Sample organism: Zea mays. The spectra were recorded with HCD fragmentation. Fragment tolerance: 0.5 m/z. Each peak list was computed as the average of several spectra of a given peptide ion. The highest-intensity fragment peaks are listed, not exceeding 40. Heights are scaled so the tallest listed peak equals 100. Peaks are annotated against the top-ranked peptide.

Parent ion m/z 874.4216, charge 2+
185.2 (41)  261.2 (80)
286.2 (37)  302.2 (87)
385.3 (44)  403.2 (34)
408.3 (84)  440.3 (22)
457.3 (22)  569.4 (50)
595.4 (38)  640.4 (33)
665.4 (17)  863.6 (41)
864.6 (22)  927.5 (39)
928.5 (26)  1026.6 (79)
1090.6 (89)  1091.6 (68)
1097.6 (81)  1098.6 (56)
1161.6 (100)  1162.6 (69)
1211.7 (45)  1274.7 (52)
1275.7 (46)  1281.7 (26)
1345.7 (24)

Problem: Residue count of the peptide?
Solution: It has 15 residues.

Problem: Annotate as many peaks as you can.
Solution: 261.2 = y2, 408.3 = y3, 927.5 = y7, 1090.6 = y8, 1161.6 = y9, 1274.7 = y10, 1345.7 = y11, 302.2 = b3, 403.2 = b4, 385.3 = b4-H2O, 457.3 = b5-NH3, 569.4 = b6-H2O, 640.4 = b7-H2O, 928.5 = y7 M+1, 1091.6 = y8 M+1, 1162.6 = y9 M+1, 1275.7 = y10 M+1

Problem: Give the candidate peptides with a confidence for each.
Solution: TAETALAYM[+15.9949]VSWFNK
Reliability: 95%